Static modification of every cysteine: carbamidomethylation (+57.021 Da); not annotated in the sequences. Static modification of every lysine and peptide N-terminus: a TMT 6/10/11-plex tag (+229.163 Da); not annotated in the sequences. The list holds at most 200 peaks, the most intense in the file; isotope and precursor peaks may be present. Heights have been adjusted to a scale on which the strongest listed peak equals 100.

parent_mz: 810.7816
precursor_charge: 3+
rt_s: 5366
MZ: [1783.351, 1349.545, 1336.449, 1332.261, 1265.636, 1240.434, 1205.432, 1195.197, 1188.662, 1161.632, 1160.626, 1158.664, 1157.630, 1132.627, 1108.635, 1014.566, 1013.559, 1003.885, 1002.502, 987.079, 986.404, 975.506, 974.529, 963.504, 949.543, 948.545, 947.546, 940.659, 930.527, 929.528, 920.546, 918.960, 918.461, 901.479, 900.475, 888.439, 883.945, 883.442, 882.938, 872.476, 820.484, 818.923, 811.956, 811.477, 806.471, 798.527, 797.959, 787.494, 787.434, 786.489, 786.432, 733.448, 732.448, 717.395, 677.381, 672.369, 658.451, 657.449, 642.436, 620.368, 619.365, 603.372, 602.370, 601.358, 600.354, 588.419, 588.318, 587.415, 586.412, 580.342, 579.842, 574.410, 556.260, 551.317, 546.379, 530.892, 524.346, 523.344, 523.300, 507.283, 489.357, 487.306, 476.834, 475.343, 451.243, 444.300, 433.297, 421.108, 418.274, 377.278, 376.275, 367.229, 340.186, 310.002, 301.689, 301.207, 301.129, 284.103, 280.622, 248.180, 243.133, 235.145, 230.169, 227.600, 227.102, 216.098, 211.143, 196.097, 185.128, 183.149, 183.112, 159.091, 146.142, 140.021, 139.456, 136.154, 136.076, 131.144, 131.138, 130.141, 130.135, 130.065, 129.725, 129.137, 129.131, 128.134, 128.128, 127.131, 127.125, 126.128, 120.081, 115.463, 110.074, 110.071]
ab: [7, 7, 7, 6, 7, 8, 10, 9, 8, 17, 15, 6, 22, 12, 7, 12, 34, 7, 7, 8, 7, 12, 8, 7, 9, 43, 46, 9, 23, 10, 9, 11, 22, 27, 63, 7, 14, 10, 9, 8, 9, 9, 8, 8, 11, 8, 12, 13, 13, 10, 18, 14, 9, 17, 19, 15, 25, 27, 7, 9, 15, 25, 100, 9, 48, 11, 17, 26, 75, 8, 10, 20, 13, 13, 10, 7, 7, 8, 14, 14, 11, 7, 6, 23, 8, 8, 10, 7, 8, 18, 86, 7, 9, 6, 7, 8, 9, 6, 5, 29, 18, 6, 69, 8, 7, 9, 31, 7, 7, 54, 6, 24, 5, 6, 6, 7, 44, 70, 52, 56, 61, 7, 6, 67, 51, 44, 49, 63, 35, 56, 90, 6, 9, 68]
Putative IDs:
1. AEGLWNLFLPLETDPEK - 99%
Formula: C108[13C]8H178N22[15N]2O32; Calculated mass: 2429.3248 Da; Precursor error: -0.8 ppm; Share of listed intensity explained: 52%; Bonds covered: 10 of 16; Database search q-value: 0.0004
Peak labels:
120.081  Imm-F
126.128  reporter ion
127.125  reporter ion
127.131  reporter ion
128.128  reporter ion
128.134  reporter ion
129.131  reporter ion
129.137  reporter ion
130.135  reporter ion
130.141  reporter ion
131.138  reporter ion
131.144  reporter ion
159.091  Imm-W
230.169  whole tag
301.207  b1+
301.689  y3++
340.186  internal-PLE
376.275  y1+
377.278  y1+ isotope
487.306  y2-H2O+
556.260  internal-PLETD
600.354  b4+
601.358  b4+ isotope
602.370  y3+
603.372  y3+ isotope
717.395  y4+
786.432  b5+
787.434  b5+ isotope
872.476  a6+
900.475  b6+
901.479  b6+ isotope
1013.559  b7+
1014.566  b7+ isotope
1132.627  a8+
1157.630  y8+
1160.626  b8+
1161.632  b8+ isotope

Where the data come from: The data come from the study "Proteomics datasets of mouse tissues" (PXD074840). Organism: Mus musculus. Tissue-resolved proteome and N-glycoproteome atlas of adult male and female C57BL/6N mice across many tissues. Each tissue was analysed as a TMT 11-plex set of five males and five females plus a pooled reference. Sample details: strain: C57BL/6N; sex: male and female mixed in TMT set. Protease used: trypsin. Instrument = Orbitrap Exploris 240; fragmentation = HCD.